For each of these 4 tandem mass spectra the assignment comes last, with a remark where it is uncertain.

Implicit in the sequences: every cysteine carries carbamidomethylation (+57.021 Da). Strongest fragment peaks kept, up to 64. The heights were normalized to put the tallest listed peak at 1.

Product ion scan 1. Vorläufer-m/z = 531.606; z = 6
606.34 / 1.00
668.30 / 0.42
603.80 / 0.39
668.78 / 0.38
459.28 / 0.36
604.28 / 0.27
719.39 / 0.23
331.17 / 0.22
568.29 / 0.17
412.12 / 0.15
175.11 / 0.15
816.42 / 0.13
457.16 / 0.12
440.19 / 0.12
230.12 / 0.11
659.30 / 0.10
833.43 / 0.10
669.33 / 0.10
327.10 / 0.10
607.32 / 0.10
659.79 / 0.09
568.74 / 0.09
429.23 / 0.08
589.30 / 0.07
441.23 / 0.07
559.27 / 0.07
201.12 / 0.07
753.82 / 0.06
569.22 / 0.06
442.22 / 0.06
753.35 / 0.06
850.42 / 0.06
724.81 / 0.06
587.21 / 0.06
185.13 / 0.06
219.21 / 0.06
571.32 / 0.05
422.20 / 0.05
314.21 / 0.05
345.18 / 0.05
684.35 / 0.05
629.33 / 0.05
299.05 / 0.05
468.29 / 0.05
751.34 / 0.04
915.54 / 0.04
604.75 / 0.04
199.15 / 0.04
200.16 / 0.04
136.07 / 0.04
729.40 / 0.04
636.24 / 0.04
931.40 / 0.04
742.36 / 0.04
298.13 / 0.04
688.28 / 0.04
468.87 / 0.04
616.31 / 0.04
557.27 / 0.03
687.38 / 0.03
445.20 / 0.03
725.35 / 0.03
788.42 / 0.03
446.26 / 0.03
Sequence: unidentified

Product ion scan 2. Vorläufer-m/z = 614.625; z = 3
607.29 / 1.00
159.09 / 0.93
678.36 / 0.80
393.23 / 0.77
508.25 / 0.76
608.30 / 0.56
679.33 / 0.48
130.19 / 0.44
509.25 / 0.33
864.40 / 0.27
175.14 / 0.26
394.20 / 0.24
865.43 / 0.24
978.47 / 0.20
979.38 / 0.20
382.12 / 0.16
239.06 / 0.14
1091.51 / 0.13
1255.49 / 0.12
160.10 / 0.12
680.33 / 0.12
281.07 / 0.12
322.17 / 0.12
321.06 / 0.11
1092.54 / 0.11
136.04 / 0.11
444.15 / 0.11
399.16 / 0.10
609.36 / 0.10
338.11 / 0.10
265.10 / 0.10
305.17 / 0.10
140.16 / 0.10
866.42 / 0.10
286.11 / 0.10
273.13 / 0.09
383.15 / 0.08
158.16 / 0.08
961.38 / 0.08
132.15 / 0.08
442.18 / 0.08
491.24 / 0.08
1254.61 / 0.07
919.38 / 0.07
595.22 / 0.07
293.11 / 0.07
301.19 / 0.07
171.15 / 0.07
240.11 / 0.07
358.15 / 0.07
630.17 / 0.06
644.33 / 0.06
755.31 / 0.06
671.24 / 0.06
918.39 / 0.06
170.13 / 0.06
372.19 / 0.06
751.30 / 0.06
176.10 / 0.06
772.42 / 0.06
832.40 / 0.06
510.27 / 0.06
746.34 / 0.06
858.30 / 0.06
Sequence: none found

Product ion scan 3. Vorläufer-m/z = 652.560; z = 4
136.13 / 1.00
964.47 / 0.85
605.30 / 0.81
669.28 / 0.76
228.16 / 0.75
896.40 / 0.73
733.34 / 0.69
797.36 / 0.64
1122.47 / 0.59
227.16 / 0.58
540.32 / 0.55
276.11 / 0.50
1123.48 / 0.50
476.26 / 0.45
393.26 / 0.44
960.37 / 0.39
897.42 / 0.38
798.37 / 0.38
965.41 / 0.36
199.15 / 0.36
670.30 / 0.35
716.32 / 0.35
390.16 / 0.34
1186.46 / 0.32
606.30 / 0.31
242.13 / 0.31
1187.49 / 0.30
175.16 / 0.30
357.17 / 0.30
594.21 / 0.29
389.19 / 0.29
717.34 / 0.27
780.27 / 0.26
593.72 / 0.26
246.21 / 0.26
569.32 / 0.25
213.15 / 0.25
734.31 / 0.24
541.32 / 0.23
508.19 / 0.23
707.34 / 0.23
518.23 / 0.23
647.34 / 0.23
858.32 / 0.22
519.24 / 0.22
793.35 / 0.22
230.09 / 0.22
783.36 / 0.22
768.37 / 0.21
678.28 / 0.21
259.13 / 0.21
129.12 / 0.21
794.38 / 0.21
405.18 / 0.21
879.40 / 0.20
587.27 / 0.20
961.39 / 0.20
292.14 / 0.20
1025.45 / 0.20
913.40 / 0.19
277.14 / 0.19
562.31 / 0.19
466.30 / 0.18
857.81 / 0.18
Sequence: none found

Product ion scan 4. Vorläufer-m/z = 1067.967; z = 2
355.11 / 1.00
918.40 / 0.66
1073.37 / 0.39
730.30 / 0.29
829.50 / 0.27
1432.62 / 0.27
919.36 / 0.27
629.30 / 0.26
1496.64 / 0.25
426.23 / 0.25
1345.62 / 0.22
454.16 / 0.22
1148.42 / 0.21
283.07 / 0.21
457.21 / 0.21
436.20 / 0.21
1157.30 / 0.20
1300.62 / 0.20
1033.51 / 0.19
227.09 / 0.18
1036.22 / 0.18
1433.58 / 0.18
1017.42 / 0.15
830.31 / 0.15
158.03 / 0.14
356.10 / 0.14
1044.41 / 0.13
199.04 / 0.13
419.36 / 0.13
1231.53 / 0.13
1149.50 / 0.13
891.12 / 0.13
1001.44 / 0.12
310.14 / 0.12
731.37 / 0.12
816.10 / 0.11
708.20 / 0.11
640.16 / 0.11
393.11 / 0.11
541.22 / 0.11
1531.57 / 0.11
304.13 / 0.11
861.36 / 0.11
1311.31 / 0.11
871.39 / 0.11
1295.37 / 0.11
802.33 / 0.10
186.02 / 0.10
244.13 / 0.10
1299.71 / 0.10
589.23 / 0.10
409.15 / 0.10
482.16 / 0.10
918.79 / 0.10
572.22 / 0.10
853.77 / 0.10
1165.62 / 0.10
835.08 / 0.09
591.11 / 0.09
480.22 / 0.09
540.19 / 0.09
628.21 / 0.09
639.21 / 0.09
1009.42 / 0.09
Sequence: NAPEQVSNM(+15.99)MVGMTGDFYK
Confidence: 0.90
Next best: NAPEQVSNMM(+15.99)VGMTGDFYK 0.10
Modified residues: oxidation on M9
Monoisotopic mass: 2133.9169 Da
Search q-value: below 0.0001
Fragment annotation, assuming the first: 158.03 -> a2; 186.02 -> b2; 283.07 -> b3; 310.14 -> y2; 457.21 -> y3; 540.19 -> b5; 572.22 -> y4; 629.30 -> y5; 639.21 -> b6; 708.20 -> b7-18; 730.30 -> y6; 731.37 -> y6 13C; 861.36 -> y7; 918.40 -> y8; 1017.42 -> y9; 1148.42 -> y10; 1149.50 -> y10 13C; 1295.37 -> y11; 1496.64 -> y13

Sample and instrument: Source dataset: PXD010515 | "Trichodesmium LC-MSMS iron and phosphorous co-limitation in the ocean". The origin of the sample is Trichodesmium erythraeum IMS101. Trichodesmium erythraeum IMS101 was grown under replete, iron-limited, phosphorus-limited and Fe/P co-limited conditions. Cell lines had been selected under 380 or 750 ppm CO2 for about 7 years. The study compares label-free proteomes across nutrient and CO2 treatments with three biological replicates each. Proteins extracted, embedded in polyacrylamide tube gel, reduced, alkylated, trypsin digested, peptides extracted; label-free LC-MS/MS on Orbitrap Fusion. Sample conditions: strain: IMS101. The sample was digested using trypsin. The spectra were recorded on Orbitrap Fusion. Fragments were measured at unit resolution, so match them within 0.5 m/z.